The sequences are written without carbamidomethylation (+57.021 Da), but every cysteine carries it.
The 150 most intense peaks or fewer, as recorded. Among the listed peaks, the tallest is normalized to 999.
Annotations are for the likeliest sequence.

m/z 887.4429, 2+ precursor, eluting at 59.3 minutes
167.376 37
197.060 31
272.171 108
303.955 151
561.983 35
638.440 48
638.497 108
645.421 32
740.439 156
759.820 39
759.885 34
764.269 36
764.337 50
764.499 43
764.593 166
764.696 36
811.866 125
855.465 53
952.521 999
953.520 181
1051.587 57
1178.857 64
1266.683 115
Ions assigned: {"272.171": "y2", "740.439": "y8", "855.465": "y9", "952.521": "y10", "953.520": "y10 M+1", "1051.587": "y11", "1266.683": "y13"}
Putative peptide: SFDSASQVPN[Deamidated]AAAAAIPR
Certainty: 90%
Monoisotopic mass: 1772.8693 Da
Intensity explained: 62%
Backbone bonds with an ion: 6 of 17
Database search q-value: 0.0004
Protein: Cytospin-A (Specc1l, Q2KN98)
Protein's organism: Mus musculus
Order taken from the database: S1-A5, S6-Q7, A11-I16, P17-R18

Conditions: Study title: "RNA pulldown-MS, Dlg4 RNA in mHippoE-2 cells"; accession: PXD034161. Organism: Mus musculus. Recorded for this sample: strain: mHippoE-2; material: hippocampal cell line lysate; extract: RNA pulldown, streptavidin-agarose, biotin elution. Digestion of the proteins employed trypsin. The mass spectrometer used for acquisition was Q Exactive HF.